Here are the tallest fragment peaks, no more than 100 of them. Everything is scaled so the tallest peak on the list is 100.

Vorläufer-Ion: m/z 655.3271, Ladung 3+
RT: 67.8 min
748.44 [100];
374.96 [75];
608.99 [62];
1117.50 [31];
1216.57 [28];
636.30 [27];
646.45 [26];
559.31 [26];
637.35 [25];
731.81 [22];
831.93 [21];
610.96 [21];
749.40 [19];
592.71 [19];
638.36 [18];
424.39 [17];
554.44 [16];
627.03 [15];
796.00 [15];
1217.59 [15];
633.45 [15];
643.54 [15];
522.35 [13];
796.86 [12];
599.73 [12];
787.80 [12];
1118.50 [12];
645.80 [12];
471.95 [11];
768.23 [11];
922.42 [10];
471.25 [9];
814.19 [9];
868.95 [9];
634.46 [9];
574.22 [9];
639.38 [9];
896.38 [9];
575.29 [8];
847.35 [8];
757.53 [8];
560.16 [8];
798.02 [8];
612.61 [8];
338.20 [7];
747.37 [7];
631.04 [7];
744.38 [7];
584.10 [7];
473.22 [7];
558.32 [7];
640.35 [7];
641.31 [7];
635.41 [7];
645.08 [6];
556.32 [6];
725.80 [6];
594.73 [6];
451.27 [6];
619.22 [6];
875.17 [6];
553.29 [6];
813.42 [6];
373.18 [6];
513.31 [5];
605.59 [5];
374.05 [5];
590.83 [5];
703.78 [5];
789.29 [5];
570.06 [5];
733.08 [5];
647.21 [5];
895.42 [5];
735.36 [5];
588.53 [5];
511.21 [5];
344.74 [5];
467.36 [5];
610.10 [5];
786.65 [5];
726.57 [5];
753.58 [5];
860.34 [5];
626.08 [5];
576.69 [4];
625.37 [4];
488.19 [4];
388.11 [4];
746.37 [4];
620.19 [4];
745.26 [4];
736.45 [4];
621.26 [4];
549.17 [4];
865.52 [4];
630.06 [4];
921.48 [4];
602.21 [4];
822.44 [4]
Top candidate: NLGWSGEPFEVPEAIYR
Estimated probability: 99%
Mods: none; Elemental formula: C91H130N22O27; Precursor error: +6.0 ppm; Bonds covered: 9 of 16; Source protein: Transketolase (BAE27_14770, A0A1E7YWH2); Protein positions: 277-293; Residues whose order the peaks leave open: N1-L2, G3-W4, G6-E7, P8-E10, P12-E13, Y16-R17
Peak assignments:
- 748.44: y6
- 374.96: y6++
- 608.99: b11++
- 1117.50: b10
- 1216.57: b11
- 559.31: b10++
- 610.96: y10++
- 749.40: y6 13C
- 424.39: y7++
- 1217.59: b11 13C
- 633.45: y5-H2O
- 522.35: y4
- 1118.50: b10 13C
- 471.25: b4
- 814.19: b15++
- 868.95: y15++
- 847.35: y7
- 757.53: b14++
- 338.20: y2
- 747.37: y13++
- 744.38: b7
- 558.32: b5
- 451.27: y3
- 745.26: b7 13C

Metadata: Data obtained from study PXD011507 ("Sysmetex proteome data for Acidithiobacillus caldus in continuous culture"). The sample analysed here came from Acidithiobacillus caldus. Acetone-precipitated proteins dissolved in urea/thiourea, reduced with DTT, alkylated with iodoacetamide, digested with LysC then trypsin, desalted on STAGE tips; nano-LC with a 180 min gradient, Orbitrap MS/MS, positive mode, data-dependent acquisition. Recorded for this sample: strain: DSM 8584; genome: GCF_000175575.2; setting: axenic continuous culture, 38 °C; medium: Mackintosh basal salt medium with 5 mM potassium tetrathionate, pH 2.0. The peptides come from proteins digested with trypsin. The spectra come from LTQ Orbitrap Elite, and fragmentation was by CID. Expect fragment mass errors of up to 0.5 m/z.